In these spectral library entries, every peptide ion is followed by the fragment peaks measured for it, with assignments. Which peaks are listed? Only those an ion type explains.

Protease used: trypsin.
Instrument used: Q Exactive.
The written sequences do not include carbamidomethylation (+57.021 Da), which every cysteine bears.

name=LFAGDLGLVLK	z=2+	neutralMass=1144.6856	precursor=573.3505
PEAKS
mz:84.082 ab:5.6 <imm. K-NH3>
mz:86.097 ab:96.3 <imm. L/I>
mz:120.081 ab:100.0 <imm. F>
mz:129.102 ab:8.3 <y1-H2O>
mz:130.086 ab:5.3 <y1-NH3>
mz:143.118 ab:1.2 <internal LG-CO>
mz:147.113 ab:8.6 <y1>
mz:171.113 ab:1.3 <internal LG>
mz:191.118 ab:6.1 <internal FA-CO>
mz:201.123 ab:4.9 <internal DL-CO>
mz:213.160 ab:1.3 <internal LV>
mz:219.113 ab:6.0 <internal FA>
mz:229.119 ab:3.2 <internal DL>
mz:233.165 ab:65.1 <a2>
mz:244.093 ab:1.5 <internal AGD>
mz:260.197 ab:8.9 <y2>
mz:261.160 ab:18.0 <b2>
mz:270.181 ab:1.4 <internal GLV>
mz:284.197 ab:1.9 <internal LGL>
mz:357.177 ab:1.4 <internal AGDL>
mz:359.265 ab:5.5 <y3>
mz:383.265 ab:2.0 <internal LGLV>
mz:529.371 ab:5.7 <y5>
mz:642.456 ab:8.2 <y6>
mz:814.503 ab:10.4 <y8>
mz:885.541 ab:23.1 <y9>
mz:1032.609 ab:2.5 <y10>
Estimated probability: 99%